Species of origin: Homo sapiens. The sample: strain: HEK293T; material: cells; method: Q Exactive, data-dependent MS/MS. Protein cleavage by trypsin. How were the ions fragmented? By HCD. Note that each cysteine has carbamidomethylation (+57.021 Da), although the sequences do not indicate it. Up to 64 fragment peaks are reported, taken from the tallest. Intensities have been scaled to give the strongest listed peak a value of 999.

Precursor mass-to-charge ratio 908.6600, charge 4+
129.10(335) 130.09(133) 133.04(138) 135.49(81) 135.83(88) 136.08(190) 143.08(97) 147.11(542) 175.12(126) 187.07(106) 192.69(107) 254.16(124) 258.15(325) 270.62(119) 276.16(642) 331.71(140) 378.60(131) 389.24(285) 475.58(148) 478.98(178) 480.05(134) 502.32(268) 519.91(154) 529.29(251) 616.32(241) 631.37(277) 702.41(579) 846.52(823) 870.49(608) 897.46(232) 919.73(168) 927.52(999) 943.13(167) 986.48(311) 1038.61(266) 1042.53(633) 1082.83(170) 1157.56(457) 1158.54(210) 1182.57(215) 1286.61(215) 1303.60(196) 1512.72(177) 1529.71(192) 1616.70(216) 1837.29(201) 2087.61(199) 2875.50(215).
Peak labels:
m/z 147.11: y1+ +K
m/z 276.16: y2+ +E
m/z 389.24: y3+ +L
m/z 502.32: y4+ +L
m/z 631.37: y5+ +E
m/z 702.41: y6+ +A
m/z 870.49: y8+ +PA
m/z 927.52: y9+ +G
m/z 1042.53: y10+ +D
m/z 1157.56: y11+ +D
m/z 1286.61: y12+ +E
m/z 1529.71: y15+ +GGE
m/z 254.16: b2+ +RP
m/z 529.29: b4+ +QF
m/z 616.32: b5+ +S
m/z 986.48: b9+
m/z 1616.70: b15+
m/z 129.10: y1-H2O+
m/z 130.09: y1-NH3+
m/z 258.15: y2-H2O+
m/z 143.08: int(AA)
m/z 187.07: int(AN[+0.9840])
m/z 133.04: immonium C(cam)
ID: RPQFSPTGDCQAEAAAAAN[+0.9840]GTGGEEDDGPAAELLEK [fairly confident, 85%]
Monoisotopic mass: 3630.6016 Da | Precursor mass error: +2.5 ppm | Explained intensity: 62% | Residues the ladder does not order: R1-P2, Q3-F4, P6-D9, C10-A15, A16-T21, G22-E24, P29-A30